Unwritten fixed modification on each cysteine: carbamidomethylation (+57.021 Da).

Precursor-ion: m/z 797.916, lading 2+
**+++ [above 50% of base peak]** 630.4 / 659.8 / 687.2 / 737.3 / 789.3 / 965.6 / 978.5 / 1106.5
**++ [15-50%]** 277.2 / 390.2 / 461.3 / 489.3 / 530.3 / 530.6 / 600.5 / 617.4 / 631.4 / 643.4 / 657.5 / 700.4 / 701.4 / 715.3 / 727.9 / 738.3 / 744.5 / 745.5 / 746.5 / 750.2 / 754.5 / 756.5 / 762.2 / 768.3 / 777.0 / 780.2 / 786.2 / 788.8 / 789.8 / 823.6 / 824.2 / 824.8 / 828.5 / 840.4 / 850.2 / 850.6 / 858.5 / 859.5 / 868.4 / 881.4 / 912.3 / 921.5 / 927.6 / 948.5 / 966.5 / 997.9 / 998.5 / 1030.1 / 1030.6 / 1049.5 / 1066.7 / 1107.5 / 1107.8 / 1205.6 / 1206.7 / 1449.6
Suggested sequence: YLLVGAGAIGCEMLK [0.99]
PTMs: only the fixed ones; Molecular formula: C71H119N17O20S2; Cleavages seen: 8 of 14; Source protein: E1 ubiquitin-activating enzyme (AB1Y20_016609, A0AB34IAK8); Organism: Prymnesium parvum; Measured neutral mass: 1593.817 Da
Fragment ions: 737.3: y6, 850.2: y7, 921.5: y8, 978.5: y9, 1049.5: y10, 1106.5: y11, 1205.6: y12, 659.8: y13^2, 277.2: b2, 390.2: b3, 489.3: b4, 617.4: b6, 745.5: b8, 858.5: b9, 840.4: b9-H2O, 461.3: y8^2 or a4, 789.3: prec-H2O^2, 738.3: y6 13C, 746.5: b8 13C, 859.5: b9 13C, 1107.5: y11 13C, 1206.7: y12 13C

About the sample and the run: The sample was taken from Prymnesium parvum. The sample: strain: 12B1; material: lyophilized cell pellet; extract: tryptic peptides (urea/SDS lysate). Enzymatic digestion was performed using trypsin. Data were collected with CID fragmentation on Orbitrap Fusion. Expect fragment mass errors of up to 0.5 m/z.